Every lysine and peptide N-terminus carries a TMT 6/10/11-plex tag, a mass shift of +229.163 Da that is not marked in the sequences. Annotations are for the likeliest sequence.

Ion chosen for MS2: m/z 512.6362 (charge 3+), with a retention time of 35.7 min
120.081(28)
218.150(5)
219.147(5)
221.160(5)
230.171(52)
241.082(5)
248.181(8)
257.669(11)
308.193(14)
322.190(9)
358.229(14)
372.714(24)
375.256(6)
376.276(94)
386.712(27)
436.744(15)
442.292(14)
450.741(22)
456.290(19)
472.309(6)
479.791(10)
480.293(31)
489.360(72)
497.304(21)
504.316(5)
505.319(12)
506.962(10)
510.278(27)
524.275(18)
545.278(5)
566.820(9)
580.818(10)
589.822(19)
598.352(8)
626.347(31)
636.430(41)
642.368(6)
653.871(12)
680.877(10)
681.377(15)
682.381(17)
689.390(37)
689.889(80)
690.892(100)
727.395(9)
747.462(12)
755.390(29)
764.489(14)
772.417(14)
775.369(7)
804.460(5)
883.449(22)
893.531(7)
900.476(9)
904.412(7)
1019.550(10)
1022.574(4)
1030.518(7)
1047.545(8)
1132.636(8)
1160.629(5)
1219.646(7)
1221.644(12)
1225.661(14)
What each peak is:
| m/z | ion |
|---|---|
| 376.276 | y1 |
| 489.360 | y2 |
| 636.430 | y3 |
| 764.489 | y4 |
| 893.531 | y5 |
| 1022.574 | y6 |
| 358.229 | b1 |
| 257.669 | b2²⁺ |
| 322.190 | b3²⁺ |
| 772.417 | b4 |
| 386.712 | b4²⁺ |
| 900.476 | b5 |
| 450.741 | b5²⁺ |
| 1047.545 | b6 |
| 524.275 | b6²⁺ |
| 1160.629 | b7 |
| 580.818 | b7²⁺ |
| 747.462 | y4-NH3 |
| 497.304 | b2-NH3 |
| 626.347 | b3-NH3 |
| 755.390 | b4-NH3 |
| 883.449 | b5-NH3 |
| 1030.518 | b6-NH3 |
| 1019.550 | a6 |
| 1132.636 | a7 |
| 506.962 | p-NH3³⁺ |
| 120.081 | immonium F |
| 230.171 | tag ion |
Sequences that fit:
1. QREEQFLK, 99%
Calculated monoisotopic mass: 1534.8873 Da
Precursor mass error: -0.4 ppm
Share of listed intensity explained: 51%
Cleavages seen: 7 of 7
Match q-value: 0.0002
Observed mass: 1534.887 Da
Order not fixed by the main ion series: none

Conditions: The sample is from Drosophila melanogaster. Recorded for this sample: run type: fraction series; strain: w1118; material: thorax (skeletal muscle), male; mixed conditions: age 1 week and 8 weeks; fraction: 13. Proteins were digested with trypsin. How were the spectra acquired? On Orbitrap Fusion, using HCD.